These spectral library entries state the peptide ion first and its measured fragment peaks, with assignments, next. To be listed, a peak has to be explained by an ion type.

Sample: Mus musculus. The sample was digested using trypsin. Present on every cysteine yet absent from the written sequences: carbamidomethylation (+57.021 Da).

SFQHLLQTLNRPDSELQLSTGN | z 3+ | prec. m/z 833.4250
101.071 21 immonium Q
110.071 6 immonium H
120.080 5 immonium F
133.061 49 y1
159.077 8 internal TG
171.076 5 internal ST-H2O
173.056 30 y2-NH3
189.086 8 internal ST
190.082 54 y2
207.113 6 a2
242.150 10 internal LQ
273.120 6 y3-H2O
274.104 5 y3-NH3
291.130 39 y3
360.153 8 y4-H2O
378.162 20 y4
472.230 7 a4
491.246 8 y5
500.226 18 b4
585.313 6 a5
613.309 25 b5
669.866 7 b11^2
726.393 17 b6
775.907 4 b13^2
776.412 5 b13^2 iso1
819.422 7 b14^2
854.452 9 b7
874.937 4 b15-H2O^2
875.436 9 b15-NH3^2
883.944 75 b15^2
940.486 61 b16^2
955.499 4 b8
995.510 6 b17-H2O^2
996.015 8 b17-H2O^2 iso1
1004.516 100 b17^2
1052.537 6 b18-NH3^2
1061.056 32 b18^2
1095.568 22 b19-H2O^2
1104.573 13 b19^2
1146.578 7 b20-NH3^2
1183.606 4 b21^2
Posterior probability: 0.99

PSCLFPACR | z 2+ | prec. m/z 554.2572
120.080 7 immonium F
133.043 17 immonium C(cam)
157.097 25 a2
175.119 17 y1
185.092 27 b2
248.070 12 internal SC
317.129 5 a3
327.112 36 b3-H2O
345.122 46 b3
361.153 10 internal SCL
458.210 19 b4
486.211 11 y4-NH3
503.240 100 y4
577.276 6 a5
605.271 5 b5
650.308 79 y5
763.390 47 y6
923.418 48 y7
1010.454 91 y8
Posterior probability: 0.99

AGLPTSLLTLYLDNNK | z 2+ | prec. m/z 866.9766
129.103 10 y1-H2O
171.113 31 internal GL
181.098 17 internal PT-H2O
199.108 42 internal PT
242.151 24 b3
261.157 12 y2
268.130 32 internal PTS-H2O
286.140 32 internal PTS
375.200 27 y3
399.225 39 internal LPTS
490.227 36 y4
512.308 26 internal PTSLL
527.286 10 b6
603.311 36 y5
612.375 11 a7
640.368 13 b7
737.409 13 y13-H2O^2
737.897 12 y13-NH3^2
746.406 53 y13^2
766.375 68 y6
879.460 46 y7
980.508 100 y8
1093.591 79 y9
1206.680 25 y10
1293.708 58 y11
1394.751 38 y12
1491.808 56 y13
Posterior probability: 0.99

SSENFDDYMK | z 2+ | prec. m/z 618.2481
102.055 64 immonium E
120.080 29 immonium F
129.102 39 y1-H2O
130.086 31 y1-NH3
136.075 18 immonium Y
147.076 100 a2
147.113 74 y1
157.061 44 b2-H2O
175.072 50 b2
189.086 27 internal SE-CO
199.071 21 internal SE-H2O
217.082 22 internal SE
226.082 21 internal EN-H2O
244.091 18 internal EN
278.153 63 y2
286.104 65 b3-H2O
378.127 19 internal FDD
394.123 18 internal DDY
441.216 32 y3
556.239 44 y4
671.272 47 y5
818.342 68 y6
932.385 91 y7
1044.390 13 y8-NH3
1061.417 38 y8
Posterior probability: 0.99